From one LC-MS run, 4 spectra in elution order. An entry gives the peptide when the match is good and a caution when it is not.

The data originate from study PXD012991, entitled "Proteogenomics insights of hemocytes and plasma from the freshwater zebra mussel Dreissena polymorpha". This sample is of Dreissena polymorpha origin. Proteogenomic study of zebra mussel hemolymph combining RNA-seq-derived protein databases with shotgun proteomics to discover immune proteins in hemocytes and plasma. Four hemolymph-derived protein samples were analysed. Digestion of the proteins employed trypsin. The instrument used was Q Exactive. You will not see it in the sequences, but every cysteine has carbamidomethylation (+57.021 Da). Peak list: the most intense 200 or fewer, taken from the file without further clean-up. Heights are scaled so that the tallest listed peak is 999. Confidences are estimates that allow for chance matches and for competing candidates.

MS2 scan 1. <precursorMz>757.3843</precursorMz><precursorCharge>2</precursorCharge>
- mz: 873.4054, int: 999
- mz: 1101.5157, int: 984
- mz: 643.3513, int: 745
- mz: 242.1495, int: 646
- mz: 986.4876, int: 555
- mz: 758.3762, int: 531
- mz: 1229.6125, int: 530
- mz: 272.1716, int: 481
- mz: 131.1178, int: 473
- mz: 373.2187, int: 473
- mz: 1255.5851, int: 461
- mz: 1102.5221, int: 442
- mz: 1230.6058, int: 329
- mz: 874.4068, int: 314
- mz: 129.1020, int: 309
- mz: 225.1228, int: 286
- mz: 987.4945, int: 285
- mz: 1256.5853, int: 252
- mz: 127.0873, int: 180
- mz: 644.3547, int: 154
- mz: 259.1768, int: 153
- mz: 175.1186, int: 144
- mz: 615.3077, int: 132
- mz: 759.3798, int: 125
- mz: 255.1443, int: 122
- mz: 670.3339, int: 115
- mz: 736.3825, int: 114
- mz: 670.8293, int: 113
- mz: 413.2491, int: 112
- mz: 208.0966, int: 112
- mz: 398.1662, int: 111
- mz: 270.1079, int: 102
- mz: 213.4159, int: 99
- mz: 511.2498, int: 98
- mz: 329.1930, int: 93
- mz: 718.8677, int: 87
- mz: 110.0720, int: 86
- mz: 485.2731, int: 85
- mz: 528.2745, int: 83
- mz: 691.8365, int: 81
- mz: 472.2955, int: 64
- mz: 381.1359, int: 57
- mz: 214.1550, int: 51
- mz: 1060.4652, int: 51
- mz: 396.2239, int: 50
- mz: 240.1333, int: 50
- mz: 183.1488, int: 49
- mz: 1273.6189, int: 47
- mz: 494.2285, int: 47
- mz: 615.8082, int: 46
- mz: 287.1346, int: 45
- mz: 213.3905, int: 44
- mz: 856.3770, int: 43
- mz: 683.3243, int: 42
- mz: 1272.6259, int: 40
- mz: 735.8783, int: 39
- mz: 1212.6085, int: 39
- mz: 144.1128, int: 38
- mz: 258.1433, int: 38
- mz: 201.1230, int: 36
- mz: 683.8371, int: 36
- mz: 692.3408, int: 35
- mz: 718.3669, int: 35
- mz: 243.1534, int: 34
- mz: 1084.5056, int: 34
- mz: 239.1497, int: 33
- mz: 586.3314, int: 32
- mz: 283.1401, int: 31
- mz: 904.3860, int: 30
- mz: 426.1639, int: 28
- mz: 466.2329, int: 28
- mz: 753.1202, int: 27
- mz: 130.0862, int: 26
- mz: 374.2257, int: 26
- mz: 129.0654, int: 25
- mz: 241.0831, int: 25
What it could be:
  LQK[Carbamyl]DIDDGNVTPR (prob. 0.90)
Ions assigned: y1 = 175.1186 | internal-VT = 201.1230 | a2 = 214.1550 | b2-17 = 225.1228 | b2 = 242.1495 | b2+i = 243.1534 | y2-17 = 255.1443 | y2 = 272.1716 | internal-K[Carbamyl]D = 287.1346 | y3 = 373.2187 | y3+i = 374.2257 | b3-17 = 396.2239 | b3 = 413.2491 | b4-17 = 511.2498 | b4 = 528.2745 | y5 = 586.3314 | y6 = 643.3513 | y6+i = 644.3547 | b12(2+) = 670.3339 | b12(2+)+i = 670.8293 | y12-18(2+) = 691.8365 | y12-18(2+)+i = 692.3408 | y8-17 = 856.3770 | y8 = 873.4054 | y8+i = 874.4068 | y9 = 986.4876 | y9+i = 987.4945 | y10 = 1101.5157 | y10+i = 1102.5221 | y11-17 = 1255.5851 | y11-17+i = 1256.5853 | y11 = 1272.6259 | y11+i = 1273.6189

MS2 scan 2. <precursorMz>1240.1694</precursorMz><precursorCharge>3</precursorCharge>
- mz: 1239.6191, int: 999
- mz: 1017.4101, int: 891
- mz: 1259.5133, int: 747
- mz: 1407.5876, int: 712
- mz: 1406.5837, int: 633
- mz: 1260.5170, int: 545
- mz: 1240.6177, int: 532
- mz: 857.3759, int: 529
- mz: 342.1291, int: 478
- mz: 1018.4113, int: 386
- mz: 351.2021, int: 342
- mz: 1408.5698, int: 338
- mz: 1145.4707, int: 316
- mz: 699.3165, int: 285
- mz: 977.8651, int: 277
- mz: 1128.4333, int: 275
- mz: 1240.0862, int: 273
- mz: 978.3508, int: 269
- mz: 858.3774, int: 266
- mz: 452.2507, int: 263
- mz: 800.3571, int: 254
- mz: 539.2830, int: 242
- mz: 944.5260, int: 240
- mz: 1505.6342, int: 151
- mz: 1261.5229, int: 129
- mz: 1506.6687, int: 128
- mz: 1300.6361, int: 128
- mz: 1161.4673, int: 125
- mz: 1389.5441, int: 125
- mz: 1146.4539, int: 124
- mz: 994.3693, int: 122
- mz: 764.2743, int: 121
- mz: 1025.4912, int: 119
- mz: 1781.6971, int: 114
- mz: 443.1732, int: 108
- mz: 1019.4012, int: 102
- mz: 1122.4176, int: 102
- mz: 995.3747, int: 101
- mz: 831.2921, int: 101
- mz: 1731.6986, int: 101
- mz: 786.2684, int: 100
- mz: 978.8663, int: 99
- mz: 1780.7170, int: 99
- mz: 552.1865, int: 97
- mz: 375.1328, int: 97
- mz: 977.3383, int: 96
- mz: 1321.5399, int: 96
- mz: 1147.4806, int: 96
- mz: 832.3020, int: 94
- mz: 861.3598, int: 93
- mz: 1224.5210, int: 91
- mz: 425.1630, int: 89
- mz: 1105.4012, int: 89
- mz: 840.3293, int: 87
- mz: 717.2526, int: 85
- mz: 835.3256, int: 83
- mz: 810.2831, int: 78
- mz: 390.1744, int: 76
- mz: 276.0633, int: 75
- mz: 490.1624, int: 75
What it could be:
  SGIPDETCN[Deamidated]NYQAKDQDCDVFNQCGTCSTFGK selected as M+1 (prob. 0.30)
  SGIPDETCNN[Deamidated]YQAKDQDCDVFNQCGTCSTFGK selected as M+1 (prob. 0.25)
  SGIPDETCNNYQAKDQDCDVFNQCGTCSTFGK selected as M+2 (prob. 0.20)
  SGIPDETCNNYQ[Deamidated]AKDQDCDVFNQCGTCSTFGK selected as M+1 (prob. 0.05)
Either deamidation, or the instrument picked a heavier isotope.
Ions assigned, taking the likeliest candidate: internal-CN[Deamidated] = 276.0633 | internal-PDE = 342.1291 | y3 = 351.2021 | internal-CDV = 375.1328 | internal-FNQ = 390.1744 | y4 = 452.2507 | internal-DCDV = 490.1624 | y5 = 539.2830 | y6 = 699.3165 | y7 = 800.3571 | y8 = 857.3759 | y8+i = 858.3774 | y9 = 1017.4101 | y9+i = 1018.4113 | y10-17 = 1128.4333 | y10 = 1145.4707 | y11 = 1259.5133 | y11+i = 1260.5170 | y11+2i = 1261.5229 | y12-17 = 1389.5441 | y12 = 1406.5837 | y12+i = 1407.5876 | y13 = 1505.6342 | y15 = 1780.7170

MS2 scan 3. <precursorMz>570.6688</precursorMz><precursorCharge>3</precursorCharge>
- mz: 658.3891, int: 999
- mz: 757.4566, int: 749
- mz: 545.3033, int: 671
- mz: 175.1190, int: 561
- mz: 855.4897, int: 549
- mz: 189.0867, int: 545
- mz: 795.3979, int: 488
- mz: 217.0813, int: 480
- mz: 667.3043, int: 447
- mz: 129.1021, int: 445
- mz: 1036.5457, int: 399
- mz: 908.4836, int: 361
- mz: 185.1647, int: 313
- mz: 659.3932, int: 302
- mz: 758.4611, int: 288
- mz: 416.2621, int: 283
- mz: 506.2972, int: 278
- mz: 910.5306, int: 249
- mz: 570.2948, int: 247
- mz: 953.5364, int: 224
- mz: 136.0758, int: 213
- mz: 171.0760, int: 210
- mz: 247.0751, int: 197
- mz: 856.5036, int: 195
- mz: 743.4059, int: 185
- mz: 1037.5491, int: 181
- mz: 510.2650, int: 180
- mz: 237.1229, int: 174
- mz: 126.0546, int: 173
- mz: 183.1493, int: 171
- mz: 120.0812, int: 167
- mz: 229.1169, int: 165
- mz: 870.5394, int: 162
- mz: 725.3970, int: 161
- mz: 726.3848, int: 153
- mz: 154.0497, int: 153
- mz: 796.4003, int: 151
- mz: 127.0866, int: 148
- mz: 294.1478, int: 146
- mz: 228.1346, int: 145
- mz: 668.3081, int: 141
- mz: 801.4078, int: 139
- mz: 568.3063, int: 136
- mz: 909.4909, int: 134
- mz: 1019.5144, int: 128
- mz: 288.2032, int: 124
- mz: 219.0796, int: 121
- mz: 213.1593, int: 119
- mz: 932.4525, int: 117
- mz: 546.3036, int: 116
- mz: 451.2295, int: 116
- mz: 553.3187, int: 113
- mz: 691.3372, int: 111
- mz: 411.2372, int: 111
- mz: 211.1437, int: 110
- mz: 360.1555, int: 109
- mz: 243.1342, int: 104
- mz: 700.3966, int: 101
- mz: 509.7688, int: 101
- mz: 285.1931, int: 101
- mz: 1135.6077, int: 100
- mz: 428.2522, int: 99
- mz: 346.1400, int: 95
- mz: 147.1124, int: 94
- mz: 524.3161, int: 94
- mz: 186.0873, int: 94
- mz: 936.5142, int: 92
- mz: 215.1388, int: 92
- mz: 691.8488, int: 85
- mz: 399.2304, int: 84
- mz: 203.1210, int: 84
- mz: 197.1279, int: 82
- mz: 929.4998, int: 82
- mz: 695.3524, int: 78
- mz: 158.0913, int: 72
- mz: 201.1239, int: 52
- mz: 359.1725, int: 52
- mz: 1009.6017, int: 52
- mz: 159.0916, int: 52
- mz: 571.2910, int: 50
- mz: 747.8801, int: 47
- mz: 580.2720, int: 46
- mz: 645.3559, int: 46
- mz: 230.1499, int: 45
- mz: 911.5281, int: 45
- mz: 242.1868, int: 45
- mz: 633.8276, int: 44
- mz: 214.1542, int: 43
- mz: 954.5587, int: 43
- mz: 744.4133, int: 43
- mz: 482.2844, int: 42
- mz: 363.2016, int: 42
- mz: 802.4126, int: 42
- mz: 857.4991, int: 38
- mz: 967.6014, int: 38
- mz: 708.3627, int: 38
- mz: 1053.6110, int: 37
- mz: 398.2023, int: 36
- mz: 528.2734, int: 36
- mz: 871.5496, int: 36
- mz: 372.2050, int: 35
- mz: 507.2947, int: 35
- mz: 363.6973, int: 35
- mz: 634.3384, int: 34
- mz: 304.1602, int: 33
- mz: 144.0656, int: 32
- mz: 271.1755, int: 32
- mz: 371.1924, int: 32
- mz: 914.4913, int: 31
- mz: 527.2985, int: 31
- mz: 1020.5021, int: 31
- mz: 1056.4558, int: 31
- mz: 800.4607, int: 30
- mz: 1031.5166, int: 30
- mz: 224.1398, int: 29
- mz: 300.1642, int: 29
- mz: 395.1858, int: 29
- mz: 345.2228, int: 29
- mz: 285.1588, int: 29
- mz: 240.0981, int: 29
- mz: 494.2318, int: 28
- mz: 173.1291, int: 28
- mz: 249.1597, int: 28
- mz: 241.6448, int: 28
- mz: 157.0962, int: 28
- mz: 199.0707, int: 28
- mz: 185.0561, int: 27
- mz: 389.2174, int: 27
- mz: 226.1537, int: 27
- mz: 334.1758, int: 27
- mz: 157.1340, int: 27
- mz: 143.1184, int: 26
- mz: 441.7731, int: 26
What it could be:
  KAGK[Carbamyl]IDSPLVLEQLR (prob. 0.85)
Ions assigned: y1-17 = 158.0913 | y1 = 175.1190 | b5(2+) = 271.1755 | y2 = 288.2032 | internal-AGK[Carbamyl] = 300.1642 | b7-18(2+) = 363.2016 | b7-17(2+) = 363.6973 | internal-LEQ = 371.1924 | b7(2+) = 372.2050 | y3-17 = 399.2304 | b4-17 = 411.2372 | y3 = 416.2621 | b5-17 = 524.3161 | y4-18 = 527.2985 | y4-17 = 528.2734 | y4 = 545.3033 | y4+i = 546.3036 | y5 = 658.3891 | y5+i = 659.3932 | b7-18 = 725.3970 | b7-17 = 726.3848 | b7 = 743.4059 | b7+i = 744.4133 | y6 = 757.4566 | y6+i = 758.4611 | y7 = 870.5394 | y7+i = 871.5496 | b9-17 = 936.5142 | b9 = 953.5364 | y8 = 967.6014

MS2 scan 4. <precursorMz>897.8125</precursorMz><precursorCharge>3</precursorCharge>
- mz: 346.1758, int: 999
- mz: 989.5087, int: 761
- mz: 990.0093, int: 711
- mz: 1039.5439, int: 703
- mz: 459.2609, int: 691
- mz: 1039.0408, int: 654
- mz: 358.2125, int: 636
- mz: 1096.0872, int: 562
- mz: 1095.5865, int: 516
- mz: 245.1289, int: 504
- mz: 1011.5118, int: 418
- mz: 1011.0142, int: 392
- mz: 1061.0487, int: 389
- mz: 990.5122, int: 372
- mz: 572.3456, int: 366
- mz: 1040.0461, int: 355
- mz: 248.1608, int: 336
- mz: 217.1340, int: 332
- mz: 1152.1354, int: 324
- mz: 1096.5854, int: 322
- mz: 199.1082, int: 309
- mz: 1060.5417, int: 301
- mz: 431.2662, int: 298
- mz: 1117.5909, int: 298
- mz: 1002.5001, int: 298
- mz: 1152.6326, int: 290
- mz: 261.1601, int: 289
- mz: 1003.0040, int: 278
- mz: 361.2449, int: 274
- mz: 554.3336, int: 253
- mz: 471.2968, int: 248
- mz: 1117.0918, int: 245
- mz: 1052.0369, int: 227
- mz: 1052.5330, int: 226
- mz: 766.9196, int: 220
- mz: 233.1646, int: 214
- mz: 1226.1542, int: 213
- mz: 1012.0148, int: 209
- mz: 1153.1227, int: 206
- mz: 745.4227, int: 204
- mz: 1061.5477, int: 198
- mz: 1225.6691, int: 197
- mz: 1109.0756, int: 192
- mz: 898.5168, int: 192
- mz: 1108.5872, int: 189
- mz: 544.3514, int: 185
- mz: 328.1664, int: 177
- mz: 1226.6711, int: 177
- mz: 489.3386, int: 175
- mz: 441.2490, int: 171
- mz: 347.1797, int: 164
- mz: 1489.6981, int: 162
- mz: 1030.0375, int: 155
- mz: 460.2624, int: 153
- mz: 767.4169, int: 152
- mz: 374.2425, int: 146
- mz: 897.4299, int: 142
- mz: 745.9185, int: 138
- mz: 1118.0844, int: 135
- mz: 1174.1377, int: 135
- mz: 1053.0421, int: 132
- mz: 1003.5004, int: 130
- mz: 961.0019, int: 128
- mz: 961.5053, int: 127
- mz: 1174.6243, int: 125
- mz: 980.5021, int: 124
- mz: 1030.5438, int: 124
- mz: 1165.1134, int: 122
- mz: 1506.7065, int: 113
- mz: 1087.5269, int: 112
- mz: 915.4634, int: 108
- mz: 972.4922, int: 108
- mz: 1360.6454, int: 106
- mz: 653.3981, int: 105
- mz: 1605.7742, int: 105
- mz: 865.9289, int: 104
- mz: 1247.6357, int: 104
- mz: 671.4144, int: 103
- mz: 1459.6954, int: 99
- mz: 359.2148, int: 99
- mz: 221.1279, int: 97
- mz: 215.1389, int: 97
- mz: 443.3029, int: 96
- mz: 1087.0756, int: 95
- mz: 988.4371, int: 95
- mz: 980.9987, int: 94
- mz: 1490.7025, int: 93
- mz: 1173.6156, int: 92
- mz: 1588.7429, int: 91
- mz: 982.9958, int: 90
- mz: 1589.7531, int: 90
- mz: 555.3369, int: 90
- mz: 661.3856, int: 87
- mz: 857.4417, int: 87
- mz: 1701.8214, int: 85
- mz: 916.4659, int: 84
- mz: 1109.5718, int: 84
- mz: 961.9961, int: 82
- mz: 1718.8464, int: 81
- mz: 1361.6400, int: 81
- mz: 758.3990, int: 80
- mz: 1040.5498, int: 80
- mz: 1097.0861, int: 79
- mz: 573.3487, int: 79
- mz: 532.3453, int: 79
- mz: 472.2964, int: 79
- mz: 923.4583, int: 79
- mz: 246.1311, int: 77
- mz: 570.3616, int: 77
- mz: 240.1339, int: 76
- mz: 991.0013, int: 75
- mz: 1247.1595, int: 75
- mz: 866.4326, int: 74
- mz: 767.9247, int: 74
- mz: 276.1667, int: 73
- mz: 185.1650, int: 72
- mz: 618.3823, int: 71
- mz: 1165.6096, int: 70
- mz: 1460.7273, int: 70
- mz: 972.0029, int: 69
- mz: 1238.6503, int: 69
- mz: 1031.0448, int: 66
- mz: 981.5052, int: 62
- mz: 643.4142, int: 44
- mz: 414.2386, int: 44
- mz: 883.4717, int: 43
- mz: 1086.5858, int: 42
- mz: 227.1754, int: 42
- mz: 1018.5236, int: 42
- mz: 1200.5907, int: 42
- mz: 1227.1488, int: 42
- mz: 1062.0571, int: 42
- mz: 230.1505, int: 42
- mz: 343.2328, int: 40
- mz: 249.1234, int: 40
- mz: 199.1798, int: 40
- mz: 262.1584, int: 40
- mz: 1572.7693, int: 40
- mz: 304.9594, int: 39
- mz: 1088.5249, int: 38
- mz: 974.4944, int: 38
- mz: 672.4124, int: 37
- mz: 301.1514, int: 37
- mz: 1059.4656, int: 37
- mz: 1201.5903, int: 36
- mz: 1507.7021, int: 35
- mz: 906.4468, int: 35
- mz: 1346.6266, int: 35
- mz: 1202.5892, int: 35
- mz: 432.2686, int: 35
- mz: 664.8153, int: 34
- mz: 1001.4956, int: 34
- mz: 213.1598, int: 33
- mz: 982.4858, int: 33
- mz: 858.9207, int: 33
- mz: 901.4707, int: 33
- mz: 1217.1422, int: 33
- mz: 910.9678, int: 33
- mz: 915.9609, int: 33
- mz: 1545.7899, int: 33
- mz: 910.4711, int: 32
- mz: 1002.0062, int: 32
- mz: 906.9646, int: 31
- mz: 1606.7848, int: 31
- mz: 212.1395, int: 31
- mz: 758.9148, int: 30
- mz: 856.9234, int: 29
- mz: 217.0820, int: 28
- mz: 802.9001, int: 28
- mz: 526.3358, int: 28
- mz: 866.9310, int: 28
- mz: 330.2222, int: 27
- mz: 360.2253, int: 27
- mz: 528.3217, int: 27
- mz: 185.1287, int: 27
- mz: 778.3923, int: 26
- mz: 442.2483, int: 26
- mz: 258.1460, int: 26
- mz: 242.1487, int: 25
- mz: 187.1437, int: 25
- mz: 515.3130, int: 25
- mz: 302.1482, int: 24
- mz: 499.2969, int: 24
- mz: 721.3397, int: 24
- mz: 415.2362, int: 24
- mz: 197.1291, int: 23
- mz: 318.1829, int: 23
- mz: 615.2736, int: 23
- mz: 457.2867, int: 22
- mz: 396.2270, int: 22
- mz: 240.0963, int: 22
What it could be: unidentified